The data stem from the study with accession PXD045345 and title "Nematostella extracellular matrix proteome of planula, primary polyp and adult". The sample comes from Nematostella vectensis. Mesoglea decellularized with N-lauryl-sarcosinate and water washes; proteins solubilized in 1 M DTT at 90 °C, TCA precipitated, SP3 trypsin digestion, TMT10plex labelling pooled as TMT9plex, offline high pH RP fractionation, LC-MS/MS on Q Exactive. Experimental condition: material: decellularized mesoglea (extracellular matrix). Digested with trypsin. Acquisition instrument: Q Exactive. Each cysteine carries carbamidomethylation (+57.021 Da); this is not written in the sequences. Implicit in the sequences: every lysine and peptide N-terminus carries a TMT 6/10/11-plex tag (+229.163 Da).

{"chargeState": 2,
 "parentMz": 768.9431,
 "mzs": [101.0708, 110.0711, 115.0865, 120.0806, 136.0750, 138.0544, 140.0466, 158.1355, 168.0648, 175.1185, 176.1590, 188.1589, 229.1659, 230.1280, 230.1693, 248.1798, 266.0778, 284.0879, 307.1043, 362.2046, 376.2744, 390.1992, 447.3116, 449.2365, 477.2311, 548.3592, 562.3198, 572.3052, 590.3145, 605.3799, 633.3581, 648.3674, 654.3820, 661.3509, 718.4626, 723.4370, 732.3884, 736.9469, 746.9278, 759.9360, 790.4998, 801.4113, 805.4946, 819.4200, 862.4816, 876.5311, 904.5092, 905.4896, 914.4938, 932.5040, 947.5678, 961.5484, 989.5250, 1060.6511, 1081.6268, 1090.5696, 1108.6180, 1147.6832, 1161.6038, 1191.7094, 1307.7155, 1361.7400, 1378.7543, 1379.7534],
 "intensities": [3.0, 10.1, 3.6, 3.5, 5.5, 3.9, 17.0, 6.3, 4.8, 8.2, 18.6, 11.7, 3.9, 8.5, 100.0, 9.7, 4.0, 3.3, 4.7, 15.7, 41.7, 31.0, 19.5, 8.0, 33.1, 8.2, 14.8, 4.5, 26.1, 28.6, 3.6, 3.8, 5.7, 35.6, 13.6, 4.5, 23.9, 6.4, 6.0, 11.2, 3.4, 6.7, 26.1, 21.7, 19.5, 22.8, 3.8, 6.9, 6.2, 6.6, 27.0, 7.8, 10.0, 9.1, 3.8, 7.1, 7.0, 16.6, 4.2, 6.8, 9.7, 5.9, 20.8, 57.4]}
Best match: CSIAASLGTAK 0.99
PTMs: only the fixed ones | Monoisotopic mass: 1535.8747 Da | Mass error: -2.0 ppm | Explained intensity: 66% | Bonds covered: 10 of 10 | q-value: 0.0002 | Taxon: Nematostella vectensis | Measured neutral mass: 1535.872 Da
Peak identities: 230.17 = tag ion; 376.27 = y(1); 661.35 = b(4); 477.23 = b(2); 390.20 = b(1); 605.38 = y(4); 947.57 = y(8); 805.49 = y(6); 590.31 = b(3); 732.39 = b(5); 876.53 = y(7); 819.42 = b(6); 447.31 = y(2); 1147.68 = y(10); 362.20 = a(1); 562.32 = a(3); 718.46 = y(5); 759.94 = precursor-H2O^2; 989.53 = b(8); 1060.65 = y(9); 548.36 = y(3); 449.24 = a(2); 1090.57 = b(9); 801.41 = b(6)-H2O; 932.50 = b(7); 914.49 = b(7)-H2O; 572.31 = b(3)-H2O; 1161.60 = b(10); 904.51 = a(7); 633.36 = a(4)